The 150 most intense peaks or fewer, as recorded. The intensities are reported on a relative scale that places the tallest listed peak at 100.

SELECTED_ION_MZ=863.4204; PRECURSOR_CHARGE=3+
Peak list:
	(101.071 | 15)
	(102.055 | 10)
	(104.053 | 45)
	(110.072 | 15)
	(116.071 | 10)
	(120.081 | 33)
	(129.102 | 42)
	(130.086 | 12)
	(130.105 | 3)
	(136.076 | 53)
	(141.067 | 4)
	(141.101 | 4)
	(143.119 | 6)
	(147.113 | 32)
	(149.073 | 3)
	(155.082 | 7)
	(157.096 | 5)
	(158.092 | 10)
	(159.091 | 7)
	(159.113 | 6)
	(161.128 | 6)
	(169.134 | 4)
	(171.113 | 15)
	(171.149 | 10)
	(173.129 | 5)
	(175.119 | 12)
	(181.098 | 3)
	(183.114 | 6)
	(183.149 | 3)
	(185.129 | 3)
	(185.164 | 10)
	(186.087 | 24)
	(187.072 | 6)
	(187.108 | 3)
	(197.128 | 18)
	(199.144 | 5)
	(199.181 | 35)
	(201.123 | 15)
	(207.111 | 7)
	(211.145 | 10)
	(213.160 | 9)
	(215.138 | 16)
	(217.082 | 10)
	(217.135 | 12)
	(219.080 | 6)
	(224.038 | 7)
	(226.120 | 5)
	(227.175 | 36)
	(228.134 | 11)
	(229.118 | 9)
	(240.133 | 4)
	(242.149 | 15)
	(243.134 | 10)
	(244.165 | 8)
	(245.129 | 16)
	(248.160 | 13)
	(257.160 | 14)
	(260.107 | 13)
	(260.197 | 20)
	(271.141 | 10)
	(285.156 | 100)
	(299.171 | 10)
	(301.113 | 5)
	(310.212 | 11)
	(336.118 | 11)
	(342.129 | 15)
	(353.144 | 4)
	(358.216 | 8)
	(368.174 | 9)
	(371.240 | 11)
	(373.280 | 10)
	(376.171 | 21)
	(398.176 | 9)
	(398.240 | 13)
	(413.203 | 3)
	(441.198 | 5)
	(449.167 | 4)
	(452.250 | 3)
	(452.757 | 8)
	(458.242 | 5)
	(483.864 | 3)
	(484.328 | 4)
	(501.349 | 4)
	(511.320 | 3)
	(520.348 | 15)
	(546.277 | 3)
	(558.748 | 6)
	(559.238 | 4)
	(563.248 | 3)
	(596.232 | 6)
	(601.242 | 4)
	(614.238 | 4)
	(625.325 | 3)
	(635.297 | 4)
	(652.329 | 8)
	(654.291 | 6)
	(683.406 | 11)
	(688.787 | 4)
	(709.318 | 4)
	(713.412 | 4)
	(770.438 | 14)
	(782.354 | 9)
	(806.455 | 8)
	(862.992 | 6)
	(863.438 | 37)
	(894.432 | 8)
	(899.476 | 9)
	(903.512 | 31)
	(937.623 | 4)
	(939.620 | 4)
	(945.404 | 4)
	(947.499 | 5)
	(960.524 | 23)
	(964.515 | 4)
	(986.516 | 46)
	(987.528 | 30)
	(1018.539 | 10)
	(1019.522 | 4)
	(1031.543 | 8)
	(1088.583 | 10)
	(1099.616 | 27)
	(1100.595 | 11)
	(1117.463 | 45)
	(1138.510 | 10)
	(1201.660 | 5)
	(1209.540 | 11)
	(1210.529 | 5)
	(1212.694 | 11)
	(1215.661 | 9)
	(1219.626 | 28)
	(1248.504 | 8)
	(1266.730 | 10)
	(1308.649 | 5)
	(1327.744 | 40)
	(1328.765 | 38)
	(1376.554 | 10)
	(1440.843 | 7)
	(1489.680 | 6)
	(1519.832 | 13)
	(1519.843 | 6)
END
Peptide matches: {"MVHN[+0.9840]GIEYGDMQLISESYFILK": "85%"}
Modifications: deamidation on N4 | Formula: C117H178N26O36S2 | Theoretical neutral mass: 2587.2338 Da | Share of listed intensity explained: 33% | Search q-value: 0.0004 | Organism: Bacillus subtilis | Residues whose order the peaks leave open: M1-H3, N4-E7, G9-D10
Assigned peaks: 101.07 imm. Q; 102.06 imm. E; 104.05 imm. M; 110.07 imm. H; 120.08 imm. F; 129.10 y1-18; 130.09 y1-17; 130.11 y1-18 M+1; 136.08 imm. Y; 147.11 y1; 260.20 y2; 336.12 internal YGD; 368.17 b3; 373.28 y3; 520.35 y4; 559.24 b10^2; 635.30 b6-18; 683.41 y5; 688.79 b12^2; 770.44 y6; 782.35 b7; 899.48 y7; 945.40 b8; 986.52 y8; 987.53 y8 M+1; 1099.62 y9; 1117.46 b10; 1212.69 y10; 1248.50 b11; 1376.55 b12

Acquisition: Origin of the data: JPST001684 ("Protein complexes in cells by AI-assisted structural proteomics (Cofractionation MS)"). The specimen is from Bacillus subtilis subsp. subtilis str. 168. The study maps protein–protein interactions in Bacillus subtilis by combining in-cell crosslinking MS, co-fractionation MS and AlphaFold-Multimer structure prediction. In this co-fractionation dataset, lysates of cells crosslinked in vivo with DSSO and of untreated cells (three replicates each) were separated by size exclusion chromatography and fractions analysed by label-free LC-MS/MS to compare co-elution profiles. Experimental condition: strain: 168. Digested with trypsin. MS/MS acquired on Q Exactive.